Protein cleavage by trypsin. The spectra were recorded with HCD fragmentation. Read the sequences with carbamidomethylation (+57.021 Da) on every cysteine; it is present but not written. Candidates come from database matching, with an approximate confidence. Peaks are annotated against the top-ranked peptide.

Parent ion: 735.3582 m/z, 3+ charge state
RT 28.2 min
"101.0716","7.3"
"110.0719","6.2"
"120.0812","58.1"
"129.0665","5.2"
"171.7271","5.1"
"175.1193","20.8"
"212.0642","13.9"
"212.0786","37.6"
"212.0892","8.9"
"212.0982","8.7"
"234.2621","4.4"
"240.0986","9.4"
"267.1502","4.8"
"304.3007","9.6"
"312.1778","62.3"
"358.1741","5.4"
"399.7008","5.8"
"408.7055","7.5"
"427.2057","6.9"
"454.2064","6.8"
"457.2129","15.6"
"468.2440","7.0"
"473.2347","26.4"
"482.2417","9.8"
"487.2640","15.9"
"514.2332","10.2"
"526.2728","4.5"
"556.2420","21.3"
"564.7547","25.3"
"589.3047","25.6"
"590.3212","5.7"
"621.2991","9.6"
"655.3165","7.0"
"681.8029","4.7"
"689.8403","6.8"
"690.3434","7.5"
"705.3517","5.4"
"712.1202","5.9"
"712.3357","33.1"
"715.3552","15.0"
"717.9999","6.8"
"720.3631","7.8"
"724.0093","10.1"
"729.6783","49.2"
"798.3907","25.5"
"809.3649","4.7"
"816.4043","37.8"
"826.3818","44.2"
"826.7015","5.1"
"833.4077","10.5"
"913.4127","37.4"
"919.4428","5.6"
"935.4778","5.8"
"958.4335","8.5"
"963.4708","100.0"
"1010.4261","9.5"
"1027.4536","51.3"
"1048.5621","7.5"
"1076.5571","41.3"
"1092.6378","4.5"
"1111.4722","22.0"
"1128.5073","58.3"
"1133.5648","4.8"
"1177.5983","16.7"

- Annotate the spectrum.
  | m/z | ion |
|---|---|
| 175.1193 | y1 +R |
| 312.1778 | y2 +H |
| 427.2057 | y3 +D |
| 526.2728 | y4 +V |
| 655.3165 | y5 +E |
| 712.3357 | y6 +G |
| 826.3818 | y7 +N |
| 913.4127 | y8 +S |
| 457.2129 | y8(2+) |
| 1027.4536 | y9 +N |
| 514.2332 | y9(2+) |
| 1128.5073 | y10 +T |
| 564.7547 | y10(2+) |
| 621.2991 | y11(2+) +I |
| 487.2640 | b5 |
| 715.3552 | b7 +PM |
| 816.4043 | b8 +T |
| 408.7055 | b8(2+) |
| 963.4708 | b9 +F |
| 482.2417 | b9(2+) |
| 1076.5571 | b10 +I |
| 1177.5983 | b11 +T |
| 589.3047 | b11(2+) |
| 689.8403 | b13(2+) +NS |
| 1010.4261 | y9-17 |
| 1111.4722 | y10-17 |
| 556.2420 | y10-17(2+) |
| 798.3907 | b8-18 |
| 399.7008 | b8-18(2+) |
| 473.2347 | b9-18(2+) |
| 935.4778 | a9 |
| 1048.5621 | a10 |
| 729.6783 | precursor-17(3+) |
| 110.0719 | immonium H |
| 120.0812 | immonium F |
| 690.3434 | b13(2+) isotope |

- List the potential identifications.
  SGSRVPMTFITNSNGEVDHR [0.99]

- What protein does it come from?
  Zinc finger protein 281 (ZNF281, Q9Y2X9), residues 841 to 860.

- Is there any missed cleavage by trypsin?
  Yes, 1: after R4.